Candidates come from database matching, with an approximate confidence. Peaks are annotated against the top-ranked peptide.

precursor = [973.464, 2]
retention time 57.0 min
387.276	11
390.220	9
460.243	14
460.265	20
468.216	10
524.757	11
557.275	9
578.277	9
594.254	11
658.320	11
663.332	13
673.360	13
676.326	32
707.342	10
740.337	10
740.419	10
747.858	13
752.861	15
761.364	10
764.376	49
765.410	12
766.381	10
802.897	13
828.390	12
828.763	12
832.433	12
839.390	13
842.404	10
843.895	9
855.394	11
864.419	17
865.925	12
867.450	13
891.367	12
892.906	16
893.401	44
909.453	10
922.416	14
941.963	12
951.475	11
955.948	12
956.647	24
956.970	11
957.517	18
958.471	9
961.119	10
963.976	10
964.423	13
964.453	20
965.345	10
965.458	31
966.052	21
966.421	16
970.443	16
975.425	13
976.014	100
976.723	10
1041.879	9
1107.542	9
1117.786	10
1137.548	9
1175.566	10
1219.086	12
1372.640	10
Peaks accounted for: [(557.28, "b6-H2O+"), (594.25, "y5+"), (658.32, "b7-H2O+"), (676.33, "b7+"), (707.34, "y6+"), (764.38, "y7+"), (839.39, "b8+"), (855.39, "y16-H2O++"), (864.42, "y16++"), (893.40, "y8+"), (922.42, "b9-H2O+"), (964.45, "precursor-H2O++"), (1107.54, "y10+")]
Peptide candidates:
1. FAGALDTYTIEGLM(ox)QDGK: probable, 90%
PTMs: oxidation on M14
Molecular formula: C85H132N20O30S
Intensity explained: 26%
Bond coverage: 7 of 17
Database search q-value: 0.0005
Precursor neutral mass: 1944.913 Da
Residues the ladder does not order: F1-A2, G3-T7, T9-I10, M14-K18

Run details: The enzyme used for digestion was trypsin. The mass spectrometer used for acquisition was timsTOF Pro.